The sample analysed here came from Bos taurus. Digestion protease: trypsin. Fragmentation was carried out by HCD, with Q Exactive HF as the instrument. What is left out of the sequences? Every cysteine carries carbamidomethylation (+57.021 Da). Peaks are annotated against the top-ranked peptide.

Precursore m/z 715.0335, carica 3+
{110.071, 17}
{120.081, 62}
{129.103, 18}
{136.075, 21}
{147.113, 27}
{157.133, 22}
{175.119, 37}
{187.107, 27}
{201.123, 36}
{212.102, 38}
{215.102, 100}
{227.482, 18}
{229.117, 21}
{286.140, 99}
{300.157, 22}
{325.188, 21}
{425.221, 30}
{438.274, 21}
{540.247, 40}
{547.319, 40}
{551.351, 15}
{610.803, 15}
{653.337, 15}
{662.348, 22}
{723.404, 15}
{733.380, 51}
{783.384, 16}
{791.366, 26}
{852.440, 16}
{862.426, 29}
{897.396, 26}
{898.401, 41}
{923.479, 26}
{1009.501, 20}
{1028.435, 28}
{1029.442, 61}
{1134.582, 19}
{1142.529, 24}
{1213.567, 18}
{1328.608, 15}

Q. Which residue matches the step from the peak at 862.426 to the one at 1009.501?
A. With a residue mass of 147.068, phenylalanine (F) matches the gap of 147.075.

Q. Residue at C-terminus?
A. R, that is, arginine.

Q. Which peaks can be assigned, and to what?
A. 120.081: Imm-F, 175.119: y1, 212.102: b3, 286.140: int LGD, 325.188: b4, 438.274: b5, 547.319: y5, 551.351: b6, 610.803: y11++, 662.348: y6, 723.404: b8, 733.380: y7, 852.440: b9, 862.426: y8, 923.479: b10, 1009.501: y9, 1134.582: b12

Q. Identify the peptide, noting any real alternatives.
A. PGGLLLGDEAPNFEAN[Deamidated]TTIGR, 0.90